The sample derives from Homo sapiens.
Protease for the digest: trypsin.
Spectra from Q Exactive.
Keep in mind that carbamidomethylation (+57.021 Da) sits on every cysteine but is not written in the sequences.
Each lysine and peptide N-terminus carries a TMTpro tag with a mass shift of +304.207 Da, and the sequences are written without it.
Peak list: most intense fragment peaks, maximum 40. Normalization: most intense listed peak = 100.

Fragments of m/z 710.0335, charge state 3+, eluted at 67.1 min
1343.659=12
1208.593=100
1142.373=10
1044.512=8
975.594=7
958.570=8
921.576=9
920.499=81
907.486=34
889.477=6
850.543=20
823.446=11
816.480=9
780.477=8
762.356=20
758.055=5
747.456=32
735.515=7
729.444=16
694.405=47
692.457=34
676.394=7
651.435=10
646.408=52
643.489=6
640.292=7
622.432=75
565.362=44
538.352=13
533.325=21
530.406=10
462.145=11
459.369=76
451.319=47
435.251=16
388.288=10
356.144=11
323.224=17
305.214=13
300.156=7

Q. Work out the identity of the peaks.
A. 305.214 tag ion, 356.144 int(PEE), 451.319 y1, 462.145 int(CWD), 533.325 b2, 565.362 y2, 646.408 b3, 676.394 y3-H2O, 694.405 y3, 729.444 b4-H2O, 747.456 b4, 823.446 y4, 889.477 b5-H2O, 907.486 b5, 920.499 y5, 1208.593 b7

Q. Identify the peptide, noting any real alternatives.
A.
* DLLTCWDPEENK (confidence 0.99)